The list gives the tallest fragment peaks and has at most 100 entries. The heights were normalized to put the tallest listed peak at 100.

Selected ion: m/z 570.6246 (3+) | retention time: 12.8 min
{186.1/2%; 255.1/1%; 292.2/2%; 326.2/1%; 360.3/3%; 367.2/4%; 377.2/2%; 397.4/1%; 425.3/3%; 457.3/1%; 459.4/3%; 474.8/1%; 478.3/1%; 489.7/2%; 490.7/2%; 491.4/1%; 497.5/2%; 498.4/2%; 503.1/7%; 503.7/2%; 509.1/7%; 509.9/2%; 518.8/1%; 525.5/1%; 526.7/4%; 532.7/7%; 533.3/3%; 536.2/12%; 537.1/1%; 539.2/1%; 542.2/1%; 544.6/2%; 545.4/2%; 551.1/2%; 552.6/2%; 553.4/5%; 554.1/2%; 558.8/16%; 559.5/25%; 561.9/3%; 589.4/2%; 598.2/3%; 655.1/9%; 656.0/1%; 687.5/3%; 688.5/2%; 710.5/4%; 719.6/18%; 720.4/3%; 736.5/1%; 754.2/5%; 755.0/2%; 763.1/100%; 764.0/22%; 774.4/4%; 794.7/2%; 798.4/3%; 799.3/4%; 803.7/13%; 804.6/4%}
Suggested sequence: NASENEHQIEVVGRK [0.99]
Modifications: none; Formula: C70H116N24O26; Precursor mass error: +1.6 ppm; Matched intensity: 43%; Bonds covered: 9 of 14; Protein match: Ketol-acid reductoisomerase (NADP(+)) (ilvC, P37253); Location: 305-319; Organism: Bacillus subtilis; Neutral mass: 1708.852 Da; Specificity: one end was not made by the enzyme; Order not shown by the fragments: H7-I9, E10-V11, G13-K15
Identified fragments:
| m/z | ion |
|---|---|
| 360.3 | y3 |
| 459.4 | y4 |
| 687.5 | y6 |
| 533.3 | y9²⁺ |
| 598.2 | y10²⁺ |
| 655.1 | y11²⁺ |
| 719.6 | y12²⁺ |
| 763.1 | y13²⁺ |
| 798.4 | y14²⁺ |
| 186.1 | b2 |
| 688.5 | y6 iso1 |

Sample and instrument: Origin (species): Bacillus subtilis subsp. subtilis str. 168. Sample conditions: strain: 168 trp+; material: cells (intracellular proteins); extract: Lys-C digest; method: LTQ Orbitrap Elite, CID. Ion dissociation was performed by CID. Fragment tolerance: 0.5 m/z.